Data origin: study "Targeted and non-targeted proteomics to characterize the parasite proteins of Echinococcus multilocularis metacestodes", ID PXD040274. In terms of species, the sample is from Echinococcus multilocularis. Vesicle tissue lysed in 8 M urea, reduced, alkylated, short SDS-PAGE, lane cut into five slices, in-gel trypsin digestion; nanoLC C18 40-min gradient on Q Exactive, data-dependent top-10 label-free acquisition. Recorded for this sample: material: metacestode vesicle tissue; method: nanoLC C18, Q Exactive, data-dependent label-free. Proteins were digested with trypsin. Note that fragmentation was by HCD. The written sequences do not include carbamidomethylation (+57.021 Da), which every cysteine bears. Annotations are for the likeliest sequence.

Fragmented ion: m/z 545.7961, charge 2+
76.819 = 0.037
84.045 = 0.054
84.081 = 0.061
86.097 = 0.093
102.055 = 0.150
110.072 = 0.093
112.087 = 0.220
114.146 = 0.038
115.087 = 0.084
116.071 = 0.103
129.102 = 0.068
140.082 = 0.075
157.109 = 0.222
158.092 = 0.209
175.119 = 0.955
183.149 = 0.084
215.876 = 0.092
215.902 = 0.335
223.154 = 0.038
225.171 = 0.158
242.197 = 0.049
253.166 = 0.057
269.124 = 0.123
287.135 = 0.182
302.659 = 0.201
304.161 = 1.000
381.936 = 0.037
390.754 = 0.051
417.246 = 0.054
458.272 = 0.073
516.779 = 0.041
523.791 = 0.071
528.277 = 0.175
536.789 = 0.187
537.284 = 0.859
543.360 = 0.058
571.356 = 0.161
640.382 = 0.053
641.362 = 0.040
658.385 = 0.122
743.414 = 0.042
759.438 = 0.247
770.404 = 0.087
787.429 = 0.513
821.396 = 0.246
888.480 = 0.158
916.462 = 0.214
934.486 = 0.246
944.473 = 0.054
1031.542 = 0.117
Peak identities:
- 304.161: y2
- 175.119: y1
- 537.284: parent-17^2
- 787.429: b7
- 759.438: a7
- 821.396: y7
- 934.486: y8
- 157.109: y1-18
- 112.087: R-17 immonium
- 916.462: b8
- 158.092: y1-17
- 536.789: parent-18^2
- 287.135: y2-17
- 571.356: b5
- 888.480: a8
- 102.055: E immonium
- 658.385: b6
- 86.097: L/I immonium
- 770.404: b7-17
- 458.272: b4
- 543.360: a5
- 253.166: b2-17
- 84.045: E-18 immonium
- 640.382: b6-18
- 242.197: a2
- 641.362: b6-17
Candidate peptides: {"RISTISEER": "99%"}
Modifications: none
Calculated mass: 1089.5778 Da
Mass error: -0.2 ppm
Share of listed intensity explained: 74%
Backbone bonds with an ion: 7 of 8
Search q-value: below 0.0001
Measured neutral mass: 1089.578 Da
Order not fixed by the main ion series: S3-T4